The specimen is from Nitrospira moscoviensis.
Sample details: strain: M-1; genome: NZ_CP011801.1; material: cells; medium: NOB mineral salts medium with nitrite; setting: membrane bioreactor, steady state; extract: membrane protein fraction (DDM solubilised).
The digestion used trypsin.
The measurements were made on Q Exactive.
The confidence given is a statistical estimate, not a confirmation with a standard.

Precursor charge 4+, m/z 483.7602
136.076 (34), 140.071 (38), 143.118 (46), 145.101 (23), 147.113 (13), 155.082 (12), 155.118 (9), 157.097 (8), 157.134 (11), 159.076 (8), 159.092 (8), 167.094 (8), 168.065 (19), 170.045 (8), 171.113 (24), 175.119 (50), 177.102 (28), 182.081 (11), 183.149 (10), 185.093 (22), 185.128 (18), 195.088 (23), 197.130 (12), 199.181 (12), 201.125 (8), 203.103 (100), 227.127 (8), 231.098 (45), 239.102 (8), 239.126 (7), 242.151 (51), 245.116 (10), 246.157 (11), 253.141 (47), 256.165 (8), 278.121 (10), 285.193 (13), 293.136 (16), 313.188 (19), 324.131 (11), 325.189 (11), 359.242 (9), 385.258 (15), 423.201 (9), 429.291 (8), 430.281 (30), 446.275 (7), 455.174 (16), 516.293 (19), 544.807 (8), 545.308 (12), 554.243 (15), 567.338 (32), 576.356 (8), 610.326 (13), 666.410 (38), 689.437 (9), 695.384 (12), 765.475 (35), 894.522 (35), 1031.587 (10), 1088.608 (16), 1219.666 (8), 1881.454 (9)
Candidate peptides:
  TEAGLAAVMGHEVVHALAR (prob. 0.99)
Theoretical neutral mass: 1931.0047 Da
Error: +3.6 ppm
Share of listed intensity explained: 49%
Bonds covered: 13 of 18
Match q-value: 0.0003
Organism: Nitrospira moscoviensis
Order not shown by the fragments: T1-E2, A3-A6, A7-V8
Peak assignments:
136.076 34 ?
140.071 38 ?
143.118 46 ?
145.101 23 ?
147.113 13 ?
155.082 12 ?
155.118 9 ?
157.097 8 ?
157.134 11 ?
159.076 8 ?
159.092 8 ?
167.094 8 ?
168.065 19 ?
170.045 8 ?
171.113 24 ?
175.119 50 y_1
177.102 28 ?
182.081 11 ?
183.149 10 ?
185.093 22 ?
185.128 18 ?
195.088 23 ?
197.130 12 ?
199.181 12 ?
201.125 8 ?
203.103 100 a_2
227.127 8 ?
231.098 45 b_2
239.102 8 ?
239.126 7 ?
242.151 51 int. AGL
245.116 10 ?
246.157 11 y_2
253.141 47 ?
256.165 8 int. LAA
278.121 10 ?
285.193 13 ?
293.136 16 ?
313.188 19 int. AGLA
324.131 11 int. GHE
325.189 11 y_6-NH3++
359.242 9 y_3
385.258 15 ?
423.201 9 int. GHEV
429.291 8 ?
430.281 30 y_4
446.275 7 ?
455.174 16 int. MGHE
516.293 19 y_9++
544.807 8 y_10++
545.308 12 ?
554.243 15 ?
567.338 32 y_5
576.356 8 ?
610.326 13 y_11++
666.410 38 y_6
689.437 9 ?
695.384 12 y_13++
765.475 35 y_7
894.522 35 y_8
1031.587 10 y_9
1088.608 16 y_10
1219.666 8 y_11
1881.454 9 ?